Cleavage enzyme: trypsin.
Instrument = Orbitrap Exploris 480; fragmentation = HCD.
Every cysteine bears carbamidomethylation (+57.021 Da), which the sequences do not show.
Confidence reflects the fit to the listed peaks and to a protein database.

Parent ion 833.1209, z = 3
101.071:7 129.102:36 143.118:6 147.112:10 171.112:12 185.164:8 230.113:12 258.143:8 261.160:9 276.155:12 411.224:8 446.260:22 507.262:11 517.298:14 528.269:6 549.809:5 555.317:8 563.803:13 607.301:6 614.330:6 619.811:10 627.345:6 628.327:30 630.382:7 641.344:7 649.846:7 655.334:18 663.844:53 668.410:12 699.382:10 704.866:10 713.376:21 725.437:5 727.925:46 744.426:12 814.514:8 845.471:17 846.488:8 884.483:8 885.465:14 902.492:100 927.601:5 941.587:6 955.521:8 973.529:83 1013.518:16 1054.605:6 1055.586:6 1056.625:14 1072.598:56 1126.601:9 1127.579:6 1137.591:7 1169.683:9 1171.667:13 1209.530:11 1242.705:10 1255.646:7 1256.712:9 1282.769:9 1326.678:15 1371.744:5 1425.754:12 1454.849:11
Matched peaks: 902.492 (y9) | 973.529 (y10) | 1072.598 (y11) | 663.844 (b12(2+)) | 129.102 (y1-H2O) | 628.327 (b11(2+)) | 446.260 (y4) | 713.376 (b13(2+)) | 655.334 (b12-NH3(2+)) | 845.471 (y8) | 1013.518 (b9) | 1326.678 (b12) | 517.298 (y5) | 885.465 (b8) | 1171.667 (y12) | 563.803 (b10(2+)) | 744.426 (y7) | 668.410 (b6) | 230.113 (int AGT) | 276.155 (y2) | 171.112 (int LG) | 1425.754 (b13) | 507.262 (b9(2+)) | 1242.705 (y13) | 704.866 (b13-NH3(2+)) | 619.811 (b11-NH3(2+)) | 147.112 (y1) | 1126.601 (b10) | 555.317 (b5) | 955.521 (y10-H2O) | 258.143 (y2-H2O) | 884.483 (y9-H2O) | 630.382 (y6) | 101.071 (immonium Q) | 1255.646 (b11) | 143.118 (int LG-CO) | 725.437 (b7) | 1371.744 (y14)
ID: KLANQLGCQLEAVVAGTNLAGIEK (0.99)
Mods: only the fixed ones; Calculated monoisotopic mass: 2496.3370 Da; Mass error: +1.5 ppm; Order not shown by the fragments: K1-Q5, G21-I22